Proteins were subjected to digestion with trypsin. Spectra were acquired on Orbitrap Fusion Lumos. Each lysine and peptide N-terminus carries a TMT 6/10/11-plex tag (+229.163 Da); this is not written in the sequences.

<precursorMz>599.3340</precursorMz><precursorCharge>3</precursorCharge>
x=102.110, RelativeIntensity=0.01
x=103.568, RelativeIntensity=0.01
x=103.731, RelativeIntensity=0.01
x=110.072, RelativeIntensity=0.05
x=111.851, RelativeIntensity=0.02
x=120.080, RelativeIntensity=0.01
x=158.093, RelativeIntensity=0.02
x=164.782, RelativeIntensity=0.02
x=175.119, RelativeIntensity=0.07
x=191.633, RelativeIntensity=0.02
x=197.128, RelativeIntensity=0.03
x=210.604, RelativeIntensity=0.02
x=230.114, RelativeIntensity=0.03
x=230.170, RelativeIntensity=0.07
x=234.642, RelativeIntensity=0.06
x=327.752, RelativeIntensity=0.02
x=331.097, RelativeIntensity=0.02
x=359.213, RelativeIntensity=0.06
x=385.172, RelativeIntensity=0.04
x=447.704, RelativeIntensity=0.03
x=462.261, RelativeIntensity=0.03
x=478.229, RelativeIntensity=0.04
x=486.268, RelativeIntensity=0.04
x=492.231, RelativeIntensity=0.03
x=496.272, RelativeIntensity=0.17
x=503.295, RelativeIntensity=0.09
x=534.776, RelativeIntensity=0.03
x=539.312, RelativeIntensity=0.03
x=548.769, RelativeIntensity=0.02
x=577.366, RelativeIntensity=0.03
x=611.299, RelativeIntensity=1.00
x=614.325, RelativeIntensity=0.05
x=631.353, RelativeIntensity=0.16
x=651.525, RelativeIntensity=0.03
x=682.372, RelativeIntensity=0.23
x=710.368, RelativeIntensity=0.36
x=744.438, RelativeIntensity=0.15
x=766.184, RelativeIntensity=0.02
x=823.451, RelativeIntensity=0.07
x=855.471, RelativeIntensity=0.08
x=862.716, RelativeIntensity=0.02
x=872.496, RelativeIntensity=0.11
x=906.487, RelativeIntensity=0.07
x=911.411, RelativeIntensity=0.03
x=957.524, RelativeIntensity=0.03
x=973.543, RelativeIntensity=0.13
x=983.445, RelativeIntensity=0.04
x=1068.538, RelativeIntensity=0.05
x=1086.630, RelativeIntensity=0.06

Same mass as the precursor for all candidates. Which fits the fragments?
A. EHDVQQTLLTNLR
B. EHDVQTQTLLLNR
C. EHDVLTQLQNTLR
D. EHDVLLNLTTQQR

EHDVLTQLQNTLR (C).

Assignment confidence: 0.99
Fragment annotation: 110.07 is Imm-H, 158.09 is y1-NH3, 175.12 is y1, 230.11 is int TQ, 230.17 is cleaved tag, 359.21 is b1, 486.27 is y4-NH3, 496.27 is b2, 503.30 is y4, 611.30 is b3, 614.33 is y5-NH3, 631.35 is y5, 682.37 is a4, 710.37 is b4, 744.44 is y6, 823.45 is b5, 855.47 is y7-NH3, 872.50 is y7, 906.49 is b6-H2O, 973.54 is y8, 1086.63 is y9